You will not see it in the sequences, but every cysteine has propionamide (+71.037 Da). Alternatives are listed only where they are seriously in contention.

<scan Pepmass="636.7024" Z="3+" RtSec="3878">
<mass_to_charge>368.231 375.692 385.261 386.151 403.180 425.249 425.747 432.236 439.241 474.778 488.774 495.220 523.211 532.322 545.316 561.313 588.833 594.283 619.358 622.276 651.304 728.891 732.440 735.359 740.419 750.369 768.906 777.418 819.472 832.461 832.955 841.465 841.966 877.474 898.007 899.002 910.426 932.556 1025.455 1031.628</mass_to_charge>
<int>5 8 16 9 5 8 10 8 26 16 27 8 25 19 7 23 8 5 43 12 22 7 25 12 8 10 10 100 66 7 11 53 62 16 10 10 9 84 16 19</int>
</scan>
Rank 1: IIKPCNHVLSLSFPIR
Reliability: 99%
Elemental formula: C88H146N24O21S | Theoretical neutral mass: 1907.0815 Da | Precursor error: +2.0 ppm | Intensity explained: 84% | Cleavages seen: 12 of 15 | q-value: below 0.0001
Assigned peaks: 385.26: y3, 532.32: y4, 619.36: y5, 732.44: y6, 819.47: y7, 932.56: y8, 1031.63: y9, 728.89: y12(2+), 777.42: y13(2+), 841.47: y14(2+), 561.31: y14(3+), 898.01: y15(2+), 740.42: b6, 877.47: b7, 439.24: b7(2+), 488.77: b8(2+), 545.32: b9(2+), 588.83: b10(2+), 368.23: y3-17, 768.91: y13-17(2+), 832.46: y14-18(2+), 832.96: y14-17(2+), 386.15: PCN internal, 523.21: PCNH internal, 622.28: PCNHV internal, 735.36: PCNHVL internal, 841.97: y14(2+) isotope

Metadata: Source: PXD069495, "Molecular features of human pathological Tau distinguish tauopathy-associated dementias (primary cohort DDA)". The sample is from Homo sapiens. Sample details: material: cerebral cortex; clinical group: chronic traumatic encephalopathy; extract: sarkosyl-insoluble fraction. Enzyme: trypsin. Acquired on timsTOF Pro.